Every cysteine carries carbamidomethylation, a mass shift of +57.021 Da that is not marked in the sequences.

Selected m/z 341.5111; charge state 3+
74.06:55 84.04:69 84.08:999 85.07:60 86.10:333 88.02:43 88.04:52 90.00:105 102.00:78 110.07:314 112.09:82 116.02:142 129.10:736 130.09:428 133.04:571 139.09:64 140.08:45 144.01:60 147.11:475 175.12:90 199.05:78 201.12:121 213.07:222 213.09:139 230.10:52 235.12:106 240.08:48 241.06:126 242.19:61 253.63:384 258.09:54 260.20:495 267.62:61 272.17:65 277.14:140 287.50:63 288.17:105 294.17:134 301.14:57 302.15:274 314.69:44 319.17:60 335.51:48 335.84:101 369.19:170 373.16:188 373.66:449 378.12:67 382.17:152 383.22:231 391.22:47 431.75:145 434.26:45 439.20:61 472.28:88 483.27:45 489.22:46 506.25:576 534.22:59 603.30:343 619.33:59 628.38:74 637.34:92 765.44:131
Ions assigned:
ion	m/z
y1	147.11
y1²⁺	74.06
y2	260.20
y4	472.28
y5	628.38
y5²⁺	314.69
y6	765.44
y6²⁺	383.22
y7²⁺	431.75
y7³⁺	288.17
b2	258.09
b6²⁺	382.17
y1-H2O	129.10
y1-NH3	130.09
y2-H2O	242.19
b2-H2O	240.08
b4-NH3	534.22
b4-NH3²⁺	267.62
b6-H2O²⁺	373.16
b6-NH3²⁺	373.66
a1	133.04
a2	230.10
prec-H2O³⁺	335.51
prec-NH3³⁺	335.84
PD internal	213.09
PH internal	235.12
HR internal	294.17
RPD internal	369.19
PHR internal	391.22
HRPD internal	506.25
PHRPD internal	603.30
immonium K-NH3	84.08
immonium L/I	86.10
immonium D	88.04
immonium H	110.07
immonium R-NH3	112.09
Proposed peptides:
#1 CPHRPDLK: 0.99
Mods: only the fixed ones; Molecular formula: C43H71N15O12S; Precursor mass error: -1.2 ppm; Intensity explained: 75%; Bonds covered: 6 of 7; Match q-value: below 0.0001; Observed mass: 1021.511 Da; Order not shown by the fragments: P5-D6

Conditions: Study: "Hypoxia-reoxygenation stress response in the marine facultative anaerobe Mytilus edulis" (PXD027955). Species of origin: Mytilus edulis. Conditions of this sample: material: digestive gland mitochondria; extract: phosphoprotein enrichment; treatment: normoxic control. Proteolysis was carried out with trypsin. Note that the instrument was Q Exactive.